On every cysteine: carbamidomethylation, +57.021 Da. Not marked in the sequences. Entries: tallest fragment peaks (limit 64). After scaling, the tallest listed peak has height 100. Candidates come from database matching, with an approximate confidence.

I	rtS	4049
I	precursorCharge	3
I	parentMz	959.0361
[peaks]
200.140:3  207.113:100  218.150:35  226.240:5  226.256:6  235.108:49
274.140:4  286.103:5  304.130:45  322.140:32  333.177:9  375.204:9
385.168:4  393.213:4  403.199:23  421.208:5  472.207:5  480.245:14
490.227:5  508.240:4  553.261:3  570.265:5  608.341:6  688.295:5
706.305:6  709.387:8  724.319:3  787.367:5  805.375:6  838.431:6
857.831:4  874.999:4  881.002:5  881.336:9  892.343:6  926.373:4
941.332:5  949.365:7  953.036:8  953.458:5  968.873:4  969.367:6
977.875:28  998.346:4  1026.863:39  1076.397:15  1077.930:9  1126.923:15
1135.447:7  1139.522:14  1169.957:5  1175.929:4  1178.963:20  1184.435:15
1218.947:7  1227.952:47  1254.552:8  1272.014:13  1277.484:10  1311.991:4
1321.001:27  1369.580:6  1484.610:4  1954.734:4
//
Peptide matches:
* SFSVSDTVGNS[Phospho]DDDDDGEDETKFDAK [very high, 99%]
Modified residues: phosphorylation on S11; Chemical formula: C113H168N29O57P; Calculated monoisotopic mass: 2874.0876 Da; Mass error: -0.4 ppm; Cleavages seen: 21 of 25; Protein: Peptidyl-prolyl cis-trans isomerase CYP57 (CYP57, Q6Q152); Position in protein: 275-300; Order not fixed by the main ion series: S1-F2, G17-E18, A25-K26
Marked peaks: 200.14 = y2-H2O, 207.11 = a2, 218.15 = y2, 235.11 = b2, 274.14 = int SVS, 304.13 = b3-H2O, 322.14 = b3, 333.18 = y3, 393.21 = a4, 403.20 = b4-H2O, 421.21 = b4, 480.25 = y4, 490.23 = b5-H2O, 508.24 = b5, 570.27 = y10++, 608.34 = y5, 706.31 = b7-H2O, 709.39 = y6, 724.32 = b7, 805.38 = b8-H2O, 838.43 = y7, 857.83 = y15++, 881.00 = y24+++, 881.34 = y24+++ isotope, 892.34 = y16-H3PO4++, 926.37 = precursor-H3PO4+++, 941.33 = y16++, 949.37 = y17-H3PO4++, 953.04 = precursor-H2O+++, 953.46 = y8, 977.88 = y18-H3PO4++, 998.35 = y17++, 1026.86 = y18++, 1076.40 = y19++, 1077.93 = y20-H3PO4++, 1126.92 = y20++, 1135.45 = y21-H3PO4++, 1139.52 = y10, 1175.93 = y21-NH3++, 1178.96 = y22-H3PO4++, 1184.44 = y21++, 1218.95 = y22-H2O++, 1227.95 = y22++, 1254.55 = y11, 1272.01 = y24-H3PO4++, 1277.48 = y23++, 1311.99 = y24-H2O++, 1321.00 = y24++, 1369.58 = y12, 1484.61 = y13, 1954.73 = y18-H3PO4

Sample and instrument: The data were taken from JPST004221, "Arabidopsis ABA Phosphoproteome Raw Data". Sample species: Arabidopsis thaliana. Experimental condition: strain: Col-0; genotype: wild type; material: root; treatment: abscisic acid (ABA); dose: 50 µM; time: 0 min; extract: phosphopeptide enrichment (HAMMOC). Digestion enzyme: trypsin. For these measurements the instrument was Q Exactive and fragmentation was done by HCD.